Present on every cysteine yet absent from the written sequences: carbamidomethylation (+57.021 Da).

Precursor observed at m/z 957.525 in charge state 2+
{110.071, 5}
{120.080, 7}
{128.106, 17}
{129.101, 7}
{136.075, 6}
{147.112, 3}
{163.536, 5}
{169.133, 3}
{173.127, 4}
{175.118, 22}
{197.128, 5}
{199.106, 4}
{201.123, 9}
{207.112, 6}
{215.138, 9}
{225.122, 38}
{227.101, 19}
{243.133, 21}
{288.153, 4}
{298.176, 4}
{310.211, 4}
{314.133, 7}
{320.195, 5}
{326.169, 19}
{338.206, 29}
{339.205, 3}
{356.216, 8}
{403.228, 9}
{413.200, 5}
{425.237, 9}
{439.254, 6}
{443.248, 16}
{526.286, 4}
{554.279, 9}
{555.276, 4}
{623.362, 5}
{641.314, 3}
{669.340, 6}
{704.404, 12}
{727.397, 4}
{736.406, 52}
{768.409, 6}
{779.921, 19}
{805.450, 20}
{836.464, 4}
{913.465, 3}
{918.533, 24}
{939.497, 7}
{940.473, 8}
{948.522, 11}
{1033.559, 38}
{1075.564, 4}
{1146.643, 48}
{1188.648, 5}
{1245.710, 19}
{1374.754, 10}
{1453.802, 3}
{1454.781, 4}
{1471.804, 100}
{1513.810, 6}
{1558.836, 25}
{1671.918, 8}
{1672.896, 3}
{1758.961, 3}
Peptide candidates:
1) ELLSPYSPVLKFFM(ox)VK (0.90)
Mods: oxidation on M14 | Elemental formula: C93H144N18O23S | Intensity explained: 55% | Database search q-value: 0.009 | Source protein: Transmembrane protein 184B (TMEM184B, Q9Y519) | Position in protein: 238-253 | Organism: Homo sapiens
Fragment annotation:
{110.071, 5} = unassigned
{120.080, 7} = imm F
{128.106, 17} = unassigned
{129.101, 7} = y1-H2O
{136.075, 6} = imm Y
{147.112, 3} = y1
{163.536, 5} = unassigned
{169.133, 3} = internal PV-CO
{173.127, 4} = internal LS-CO
{175.118, 22} = unassigned
{197.128, 5} = internal PV
{199.106, 4} = unassigned
{201.123, 9} = internal LS
{207.112, 6} = unassigned
{215.138, 9} = a2
{225.122, 38} = b2-H2O
{227.101, 19} = unassigned
{243.133, 21} = b2
{288.153, 4} = unassigned
{298.176, 4} = internal LSP
{310.211, 4} = internal PVL
{314.133, 7} = unassigned
{320.195, 5} = unassigned
{326.169, 19} = unassigned
{338.206, 29} = b3-H2O
{339.205, 3} = unassigned
{356.216, 8} = b3
{403.228, 9} = unassigned
{413.200, 5} = unassigned
{425.237, 9} = b4-H2O
{439.254, 6} = unassigned
{443.248, 16} = b4
{526.286, 4} = unassigned
{554.279, 9} = unassigned
{555.276, 4} = unassigned
{623.362, 5} = unassigned
{641.314, 3} = unassigned
{669.340, 6} = unassigned
{704.404, 12} = y12-CH4SO^2+
{727.397, 4} = y12-H2O^2+
{736.406, 52} = y12^2+
{768.409, 6} = unassigned
{779.921, 19} = y13^2+
{805.450, 20} = unassigned
{836.464, 4} = y14^2+
{913.465, 3} = unassigned
{918.533, 24} = unassigned
{939.497, 7} = unassigned
{940.473, 8} = unassigned
{948.522, 11} = precursor-H2O^2+
{1033.559, 38} = unassigned
{1075.564, 4} = unassigned
{1146.643, 48} = unassigned
{1188.648, 5} = unassigned
{1245.710, 19} = unassigned
{1374.754, 10} = b12
{1453.802, 3} = y12-H2O
{1454.781, 4} = y12-NH3
{1471.804, 100} = y12
{1513.810, 6} = unassigned
{1558.836, 25} = y13
{1671.918, 8} = y14
{1672.896, 3} = unassigned
{1758.961, 3} = unassigned

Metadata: Sample organism: Homo sapiens. Experimental condition: material: integrin adhesion complexes from keratinocytes; time: 72 h culture; extract: DTBP-crosslinked integrin adhesion complex isolation, in-gel trypsin digestion. Protein cleavage by trypsin. Source instrument: Q Exactive HF.